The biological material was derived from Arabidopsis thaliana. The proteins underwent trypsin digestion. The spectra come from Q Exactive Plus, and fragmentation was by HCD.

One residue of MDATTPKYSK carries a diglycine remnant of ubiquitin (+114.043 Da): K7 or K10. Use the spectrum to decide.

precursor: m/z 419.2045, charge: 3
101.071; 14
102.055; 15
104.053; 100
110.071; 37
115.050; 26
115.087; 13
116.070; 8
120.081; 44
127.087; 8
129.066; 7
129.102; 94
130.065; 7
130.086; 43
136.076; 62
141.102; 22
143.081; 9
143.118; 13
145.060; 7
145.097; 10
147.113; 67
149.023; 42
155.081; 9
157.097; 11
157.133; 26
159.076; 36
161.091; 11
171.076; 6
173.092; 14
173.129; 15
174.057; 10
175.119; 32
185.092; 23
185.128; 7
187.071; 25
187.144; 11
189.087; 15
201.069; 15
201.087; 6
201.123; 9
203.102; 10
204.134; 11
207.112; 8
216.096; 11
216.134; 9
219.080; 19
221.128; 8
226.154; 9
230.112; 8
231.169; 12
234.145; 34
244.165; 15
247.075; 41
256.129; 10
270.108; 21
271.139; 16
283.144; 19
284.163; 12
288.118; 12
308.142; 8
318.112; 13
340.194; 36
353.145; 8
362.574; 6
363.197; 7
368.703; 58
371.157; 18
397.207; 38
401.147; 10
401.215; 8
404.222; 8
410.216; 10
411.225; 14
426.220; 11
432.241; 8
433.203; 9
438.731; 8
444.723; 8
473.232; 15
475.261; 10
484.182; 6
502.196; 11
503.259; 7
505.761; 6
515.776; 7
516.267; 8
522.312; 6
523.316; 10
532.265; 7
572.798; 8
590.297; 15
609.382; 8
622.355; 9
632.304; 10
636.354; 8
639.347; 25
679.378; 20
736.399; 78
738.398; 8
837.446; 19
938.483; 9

On the basis of y1 at 147.113, y2 at 234.145 and y3 at 397.207, the site that fits is K7, not K10. Modified at K7: MDATTPK(+114.04)YSK.

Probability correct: 99%
Marked peaks: {"104.05": "imm. M", "129.10": "y1-H2O", "130.09": "y1-NH3", "136.08": "imm. Y", "147.11": "y1", "216.13": "y2-H2O", "219.08": "a2", "234.15": "y2", "247.08": "b2", "270.11": "int. DAT-H2O", "288.12": "int. DAT", "318.11": "b3", "368.70": "y5^2", "397.21": "y3", "401.15": "b4-H2O", "502.20": "b5-H2O", "503.26": "int. PK(+114.04)Y", "590.30": "int. PK(+114.04)YS", "639.35": "y4", "736.40": "y5", "837.45": "y6"}